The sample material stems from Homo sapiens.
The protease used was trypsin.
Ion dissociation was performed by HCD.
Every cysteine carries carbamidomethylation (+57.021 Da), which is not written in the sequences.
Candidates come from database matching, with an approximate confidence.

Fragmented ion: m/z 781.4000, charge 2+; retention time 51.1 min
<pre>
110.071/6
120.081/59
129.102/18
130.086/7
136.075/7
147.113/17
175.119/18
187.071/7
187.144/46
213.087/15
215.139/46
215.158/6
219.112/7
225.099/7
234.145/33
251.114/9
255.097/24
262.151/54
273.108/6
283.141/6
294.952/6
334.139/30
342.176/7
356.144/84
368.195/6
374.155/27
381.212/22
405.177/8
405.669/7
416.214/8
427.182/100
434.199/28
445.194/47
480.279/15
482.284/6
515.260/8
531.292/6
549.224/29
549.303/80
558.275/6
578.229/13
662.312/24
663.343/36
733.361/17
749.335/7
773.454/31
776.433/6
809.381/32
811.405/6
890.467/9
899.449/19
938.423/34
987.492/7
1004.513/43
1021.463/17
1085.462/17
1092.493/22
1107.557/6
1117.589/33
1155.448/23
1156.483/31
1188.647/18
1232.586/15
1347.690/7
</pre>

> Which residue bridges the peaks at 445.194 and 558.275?
The spacing comes out at 113.081. That corresponds to leucine or isoleucine (L/I), residue mass 113.084.

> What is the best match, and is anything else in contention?
[Acetyl]-TETAINNLNPAFSK, 0.99

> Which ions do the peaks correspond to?
F immonium (120.08), y1-H2O (129.10), y1-NH3 (130.09), y1 (147.11), internal-AF (219.11), y2 (234.15), b2-H2O (255.10), b2 (273.11), internal-NPA (283.14), internal-INN (342.18), b3-H2O (356.14), b3 (374.16), y3 (381.21), b4-H2O (427.18), b4 (445.19), y5-H2O (531.29), y5 (549.30), b5 (558.28), y6 (663.34), y7 (776.43), y8 (890.47), b8 (899.45), y9-NH3 (987.49), y9 (1004.51), y10 (1117.59), y11 (1188.65)
Likely also present: ADFAAM[Oxidation]EFLDGDSR, 2+, precursor 780.84. Ions: y1 (175.12), b2 (187.07), y2 (262.15), b3 (334.14), b4 (405.18), y4 (434.20), y5 (549.22), y6 (662.31), y7 (809.38), y8 (938.42), y9 (1085.46)